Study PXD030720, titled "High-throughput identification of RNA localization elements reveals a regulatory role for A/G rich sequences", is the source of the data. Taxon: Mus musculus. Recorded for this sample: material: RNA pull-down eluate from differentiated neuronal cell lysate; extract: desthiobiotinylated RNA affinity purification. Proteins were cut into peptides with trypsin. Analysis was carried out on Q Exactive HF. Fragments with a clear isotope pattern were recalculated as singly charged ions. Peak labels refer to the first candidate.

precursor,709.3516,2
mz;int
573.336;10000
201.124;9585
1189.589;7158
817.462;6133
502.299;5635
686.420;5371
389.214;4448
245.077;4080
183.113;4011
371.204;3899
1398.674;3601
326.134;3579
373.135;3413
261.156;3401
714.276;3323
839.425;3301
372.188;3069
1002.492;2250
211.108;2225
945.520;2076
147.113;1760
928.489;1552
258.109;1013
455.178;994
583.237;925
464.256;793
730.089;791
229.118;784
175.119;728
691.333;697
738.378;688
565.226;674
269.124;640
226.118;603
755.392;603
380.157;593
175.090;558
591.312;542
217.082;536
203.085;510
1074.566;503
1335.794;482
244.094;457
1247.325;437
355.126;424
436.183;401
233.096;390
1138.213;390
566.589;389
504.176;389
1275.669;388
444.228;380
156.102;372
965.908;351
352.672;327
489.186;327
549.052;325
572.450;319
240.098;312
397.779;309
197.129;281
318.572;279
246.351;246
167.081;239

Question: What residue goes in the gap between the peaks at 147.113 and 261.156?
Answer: Between the peaks lies a gap of 114.043, matching asparagine (N), for which the residue mass is 114.043.

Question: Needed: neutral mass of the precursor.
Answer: Take the m/z, subtract 1.00728, multiply what remains by 2, and you get 1416.689 Da.

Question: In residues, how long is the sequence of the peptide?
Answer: Number of residues: 12.

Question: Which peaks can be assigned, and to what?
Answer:
m/z 147.113: y(1) +K
m/z 261.156: y(2) +N
m/z 389.214: y(3) +Q
m/z 502.299: y(4) +I
m/z 573.336: y(5) +A
m/z 686.420: y(6) +L
m/z 817.462: y(7) +M
m/z 945.520: y(8) +Q
m/z 1074.566: y(9) +E
m/z 1189.589: y(10) +D
m/z 229.118: b(2) +EV
m/z 371.204: y(3)-H2O
m/z 372.188: y(3)-NH3
m/z 928.489: y(8)-NH3
m/z 211.108: b(2)-H2O
m/z 326.134: b(3)-H2O
m/z 455.178: b(4)-H2O
m/z 583.237: b(5)-H2O
m/z 714.276: b(6)-H2O
m/z 201.124: a(2)
m/z 217.082: internal DE-CO
m/z 240.098: internal EQ-H2O
m/z 245.077: internal DE
m/z 258.109: internal EQ
m/z 355.126: internal DEQ-H2O
m/z 373.135: internal DEQ
m/z 444.228: internal QMLA
m/z 504.176: internal DEQM

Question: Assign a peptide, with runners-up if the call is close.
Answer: EVDEQMLAIQNK [99%]

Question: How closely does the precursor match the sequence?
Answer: Against the calculated m/z of 709.3532, the error is -2.3 ppm.

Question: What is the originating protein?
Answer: Tubulin beta-6 chain (Tubb6, Q922F4), residues 325 to 336.

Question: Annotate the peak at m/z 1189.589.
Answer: Ion: y(10). m/z: 1189.589. Corresponds to the last 10 residues (DEQMLAIQNK), charge 1+.

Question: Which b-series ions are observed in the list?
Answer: b2.